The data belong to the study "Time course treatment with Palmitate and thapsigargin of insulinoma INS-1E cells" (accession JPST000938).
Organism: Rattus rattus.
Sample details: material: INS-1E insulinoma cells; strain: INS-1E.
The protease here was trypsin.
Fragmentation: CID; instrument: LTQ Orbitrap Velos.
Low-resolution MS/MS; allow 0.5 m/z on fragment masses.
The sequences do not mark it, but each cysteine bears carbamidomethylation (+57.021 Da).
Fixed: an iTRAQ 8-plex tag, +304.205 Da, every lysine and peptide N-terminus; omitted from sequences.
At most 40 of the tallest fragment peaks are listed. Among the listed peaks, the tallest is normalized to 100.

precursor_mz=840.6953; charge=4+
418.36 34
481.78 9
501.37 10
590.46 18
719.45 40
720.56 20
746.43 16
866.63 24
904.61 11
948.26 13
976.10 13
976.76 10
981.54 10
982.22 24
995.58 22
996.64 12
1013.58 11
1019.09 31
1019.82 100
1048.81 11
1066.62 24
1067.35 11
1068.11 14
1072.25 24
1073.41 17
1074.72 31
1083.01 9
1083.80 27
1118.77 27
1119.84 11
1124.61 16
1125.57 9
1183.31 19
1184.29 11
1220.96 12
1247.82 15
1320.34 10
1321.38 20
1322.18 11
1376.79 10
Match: LTAEFEEAQSTACRLQEELEKLR (near certain)
Elemental formula: C130[13C]14H239N39[15N]2O48S
Theoretical neutral mass: 3358.7652 Da
Precursor mass error: -3.9 ppm
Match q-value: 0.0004
Source protein: Ribosome-binding protein 1 (Rrbp1, F1M853)
Position in protein: 1354-1376
Neutral mass: 3358.752 Da
Order taken from the database: T2-A3, S10-E20, K21-R23
Interpreted peaks:
| m/z | ion |
|---|---|
| 720.56 | y(3) +KLR |
| 1019.09 | y(14)++ |
| 1083.01 | y(15)++ +Q |
| 1118.77 | y(16)++ +A |
| 746.43 | y(16)+++ |
| 1183.31 | y(17)++ +E |
| 1247.82 | y(18)++ +E |
| 1321.38 | y(19)++ +F |
| 418.36 | b(1) +L |
| 590.46 | b(3) +TA |
| 719.45 | b(4) +E |
| 866.63 | b(5) +F |
| 995.58 | b(6) +E |
| 1124.61 | b(7) +E |
| 1376.79 | y(20)-H2O++ |
| 501.37 | b(2)-H2O |
| 996.64 | b(6) isotope |
| 1125.57 | b(7) isotope |